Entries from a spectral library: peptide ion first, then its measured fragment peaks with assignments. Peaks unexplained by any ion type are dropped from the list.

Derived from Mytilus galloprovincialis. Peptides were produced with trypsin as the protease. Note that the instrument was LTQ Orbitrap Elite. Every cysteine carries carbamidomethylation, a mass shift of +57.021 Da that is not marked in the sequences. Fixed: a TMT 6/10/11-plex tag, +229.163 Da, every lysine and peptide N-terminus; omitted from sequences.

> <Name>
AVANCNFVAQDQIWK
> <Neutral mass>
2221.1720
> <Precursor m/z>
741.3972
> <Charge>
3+
m/z, INTENSITY, Ion
101.07, 112, Imm-Q
120.08, 666, Imm-F
133.04, 146, Imm-C(cam)
230.17, 720, whole tag
301.21, 108, b1
376.28, 566, y1
400.28, 403, b2
471.31, 331, b3
562.35, 999, y2
585.35, 511, b4
675.44, 299, y3
717.39, 216, a5
745.39, 258, b5
803.50, 95, y4
831.43, 240, a6
859.43, 970, b6
978.50, 290, a7
1006.49, 569, b7
1046.58, 104, y6
1105.56, 230, b8
//
Posterior probability: 99%

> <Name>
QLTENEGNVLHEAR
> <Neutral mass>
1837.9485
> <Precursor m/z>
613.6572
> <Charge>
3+
m/z, INTENSITY, Ion
102.06, 495, Imm-E
110.07, 467, Imm-H
175.12, 428, y1
230.17, 465, whole tag
246.16, 530, y2
267.11, 157, int. HE
358.23, 839, b1
375.20, 237, y3
380.19, 151, int. LHE
471.31, 837, b2
495.23, 203, y4-NH3
512.26, 845, y4
554.35, 207, b3-H2O
572.36, 706, b3
625.34, 946, y5
673.41, 354, a4
701.40, 979, b4
724.41, 386, y6
815.45, 999, b5
895.47, 847, y8
944.49, 237, b6
1001.50, 364, b7
1024.52, 156, y9
1087.56, 279, a8
1115.55, 677, b8
//
Posterior probability: 99%

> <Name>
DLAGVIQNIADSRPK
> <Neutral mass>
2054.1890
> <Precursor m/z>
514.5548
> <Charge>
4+
m/z, INTENSITY, Ion
230.17, 99, whole tag
242.15, 23, int. IQ
243.11, 47, int. QN
345.20, 101, b1
376.28, 43, y1
458.28, 139, b2
473.33, 242, y2
529.32, 208, b3
558.34, 106, a4
586.34, 999, b4
657.42, 247, a5
685.41, 630, b5
699.44, 31, y4-NH3
798.49, 143, b6
//
Posterior probability: 99%

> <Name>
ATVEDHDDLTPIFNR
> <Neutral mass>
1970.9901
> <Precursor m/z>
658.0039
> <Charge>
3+
m/z, INTENSITY, Ion
102.05, 87, Imm-E
110.07, 960, Imm-H
120.08, 154, Imm-F
175.12, 215, y1
230.17, 202, whole tag
253.09, 110, int. DH
272.13, 103, y2-NH3
368.12, 62, int. DHD
402.26, 188, b2
419.20, 74, y3-NH3
501.32, 140, b3
630.37, 243, b4
646.37, 605, y5
727.38, 93, b5-H2O
745.39, 999, b5
747.42, 290, y6
860.50, 171, y7
975.52, 179, y8
1090.54, 223, y9
//
Posterior probability: 99%

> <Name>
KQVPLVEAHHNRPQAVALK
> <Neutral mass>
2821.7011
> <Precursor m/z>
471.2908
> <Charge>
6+
m/z, INTENSITY, Ion
102.05, 20, Imm-E
110.07, 393, Imm-H
181.11, 29, int. AH-CO
183.15, 32, int. PL-CO
201.12, 25, int. VE-CO
209.10, 37, int. AH
211.14, 33, int. PL
229.12, 25, int. VE
230.17, 268, whole tag
376.28, 999, y1
489.36, 185, y2
512.85, 42, b5^2
560.40, 69, y3
587.43, 25, b1
715.49, 152, b2
786.56, 76, a3
814.55, 195, b3
1123.77, 86, b6
1252.80, 190, b7
1323.83, 164, b8
1362.81, 79, y10
1460.89, 23, b9
//
Posterior probability: 99%